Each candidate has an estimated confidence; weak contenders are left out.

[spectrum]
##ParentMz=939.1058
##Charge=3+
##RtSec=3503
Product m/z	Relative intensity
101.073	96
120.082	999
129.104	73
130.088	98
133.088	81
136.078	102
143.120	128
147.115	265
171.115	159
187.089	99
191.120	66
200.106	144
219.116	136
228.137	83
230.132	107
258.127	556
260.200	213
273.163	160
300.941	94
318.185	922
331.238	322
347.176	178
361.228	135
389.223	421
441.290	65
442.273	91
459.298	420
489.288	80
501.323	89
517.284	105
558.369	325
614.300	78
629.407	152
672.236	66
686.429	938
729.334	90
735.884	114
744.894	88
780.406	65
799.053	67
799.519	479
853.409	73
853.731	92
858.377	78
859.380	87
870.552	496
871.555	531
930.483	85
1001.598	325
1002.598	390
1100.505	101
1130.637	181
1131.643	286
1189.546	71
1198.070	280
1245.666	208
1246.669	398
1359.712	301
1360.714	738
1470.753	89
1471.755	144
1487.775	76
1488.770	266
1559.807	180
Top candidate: AWYPVDAIDESIHEIDDDDDTPKR, possible
Observed mass: 2814.296 Da
Peak identities: imm Y (136.08), a2 (230.13), b2 (258.13), y4 (501.32), y10 (1189.55), y21²⁺ (1198.07)

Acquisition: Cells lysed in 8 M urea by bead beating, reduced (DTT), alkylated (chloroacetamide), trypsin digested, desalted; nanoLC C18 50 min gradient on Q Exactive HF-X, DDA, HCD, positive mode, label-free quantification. Recorded for this sample: material: bacterial cells; medium: meat simulation medium; time: exponential growth phase. The protease used was trypsin. Note that the data were acquired on Q Exactive HF-X with HCD fragmentation.